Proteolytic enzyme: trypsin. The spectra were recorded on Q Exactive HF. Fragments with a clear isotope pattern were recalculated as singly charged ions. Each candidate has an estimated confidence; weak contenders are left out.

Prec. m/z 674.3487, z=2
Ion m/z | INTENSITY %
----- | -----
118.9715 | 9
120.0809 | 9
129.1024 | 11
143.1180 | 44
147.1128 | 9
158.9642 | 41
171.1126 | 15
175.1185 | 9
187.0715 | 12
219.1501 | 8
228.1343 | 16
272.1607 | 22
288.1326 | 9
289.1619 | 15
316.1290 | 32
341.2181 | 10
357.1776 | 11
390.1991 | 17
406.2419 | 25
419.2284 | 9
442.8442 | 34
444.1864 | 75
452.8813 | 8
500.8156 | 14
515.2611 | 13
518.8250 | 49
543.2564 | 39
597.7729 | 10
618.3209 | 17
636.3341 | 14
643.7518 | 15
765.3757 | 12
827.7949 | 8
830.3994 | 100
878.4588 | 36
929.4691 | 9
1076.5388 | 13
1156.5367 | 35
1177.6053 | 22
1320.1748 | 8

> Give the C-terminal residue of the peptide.
The residue is arginine (R).

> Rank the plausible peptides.
#1 TGIFVPDITDNR (almost certain)

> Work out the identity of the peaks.
mz,ion
830.40,y7
272.16,b3
618.32,y5
289.16,y2
1076.54,y9
419.23,b4
929.47,y8
120.08,imm(F)
175.12,y1

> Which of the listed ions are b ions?
b3 and b4.

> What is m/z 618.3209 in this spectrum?
The peak at m/z 618.3209 belongs to y5, i.e. the last 5 residues (ITDNR), charge 1+.

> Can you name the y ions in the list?
y1, y2, y5, y7, y8 and y9.

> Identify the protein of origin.
Uncharacterized protein (NVIE_016740, A0A060HS03), residues 392 to 403.